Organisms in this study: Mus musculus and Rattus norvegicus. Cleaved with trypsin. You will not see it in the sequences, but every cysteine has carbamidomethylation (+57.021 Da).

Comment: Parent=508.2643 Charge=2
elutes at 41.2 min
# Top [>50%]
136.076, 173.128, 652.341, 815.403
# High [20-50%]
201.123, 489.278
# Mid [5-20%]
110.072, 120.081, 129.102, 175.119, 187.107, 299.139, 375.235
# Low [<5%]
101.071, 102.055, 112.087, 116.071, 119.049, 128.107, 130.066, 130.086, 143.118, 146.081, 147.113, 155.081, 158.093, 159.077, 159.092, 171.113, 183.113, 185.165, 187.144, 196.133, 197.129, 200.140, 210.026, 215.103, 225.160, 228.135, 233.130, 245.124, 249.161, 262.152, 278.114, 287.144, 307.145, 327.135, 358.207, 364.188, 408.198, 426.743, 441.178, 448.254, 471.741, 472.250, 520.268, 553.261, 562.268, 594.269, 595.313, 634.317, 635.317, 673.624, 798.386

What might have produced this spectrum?
SLYYNISR
Confidence: secure
Close rivals: none close

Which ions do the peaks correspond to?
112.09 immonium R-NH3
136.08 immonium Y
158.09 y1-NH3
173.13 a2
175.12 y1
183.11 b2-H2O
200.14 int(NI-CO)
201.12 b2
228.14 int(NI)
245.12 y2-NH3
262.15 y2
278.11 int(YN)
299.14 int(YY-CO)
327.14 int(YY)
358.21 y3-NH3
364.19 b3
375.24 y3
441.18 int(YYN)
472.25 y4-NH3
489.28 y4
635.32 y5-NH3
652.34 y5
815.40 y6

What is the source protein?
Receptor-type tyrosine-protein phosphatase T (Ptprt, Q99M80, Mus musculus), residues 1171 to 1178 (shared; other genes: 1).

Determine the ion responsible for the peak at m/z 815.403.
At m/z 815.403 the ion is y6, which denotes the last 6 residues (YYNISR), charge 1+.